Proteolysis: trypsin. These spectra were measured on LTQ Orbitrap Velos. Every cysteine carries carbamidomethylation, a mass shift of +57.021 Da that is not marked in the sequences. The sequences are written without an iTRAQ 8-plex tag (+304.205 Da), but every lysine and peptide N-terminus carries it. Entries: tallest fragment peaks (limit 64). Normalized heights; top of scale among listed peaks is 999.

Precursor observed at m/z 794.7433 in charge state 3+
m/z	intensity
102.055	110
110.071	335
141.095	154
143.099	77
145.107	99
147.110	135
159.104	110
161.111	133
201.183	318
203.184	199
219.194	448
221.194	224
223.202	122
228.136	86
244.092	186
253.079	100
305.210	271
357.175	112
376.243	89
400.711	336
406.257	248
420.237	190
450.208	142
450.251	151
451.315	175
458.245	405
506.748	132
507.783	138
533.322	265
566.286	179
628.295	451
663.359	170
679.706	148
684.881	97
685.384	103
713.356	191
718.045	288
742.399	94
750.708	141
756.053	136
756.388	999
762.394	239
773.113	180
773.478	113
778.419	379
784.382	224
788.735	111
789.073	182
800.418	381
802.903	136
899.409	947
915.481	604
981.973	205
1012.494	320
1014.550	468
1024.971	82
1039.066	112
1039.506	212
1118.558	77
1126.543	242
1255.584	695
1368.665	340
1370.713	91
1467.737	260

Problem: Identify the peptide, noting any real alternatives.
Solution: TCFADINEIVHKDDP
Confidence: 99%

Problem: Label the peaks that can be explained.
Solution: 102.06 is E immonium; 110.07 is H immonium; 244.09 is internal NE; 305.21 is tag ion; 357.18 is internal INE; 406.26 is b1; 458.25 is y5(2+); 507.78 is y6(2+); 566.29 is b2; 663.36 is internal KDD; 685.38 is internal HKD; 713.36 is b3; 742.40 is y10(2+); 778.42 is y4; 784.38 is b4; 788.74 is p-H2O(3+); 789.07 is p-NH3(3+); 800.42 is internal HKDD; 802.90 is b11(2+); 899.41 is b5; 915.48 is y5; 1012.49 is b6; 1014.55 is y6; 1126.54 is b7; 1255.58 is b8; 1368.67 is b9; 1370.71 is y9; 1467.74 is b10

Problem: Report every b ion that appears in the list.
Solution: b1, b2, b3, b4, b5, b6, b7, b8, b9, b10 and b11.

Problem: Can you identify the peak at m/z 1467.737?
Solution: Peak at m/z 1467.737, assigned b10: the first 10 residues (TCFADINEIV), charge 1+.

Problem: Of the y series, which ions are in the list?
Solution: y4, y5, y6, y9 and y10.

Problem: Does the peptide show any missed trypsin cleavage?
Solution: After K12; 1 in total.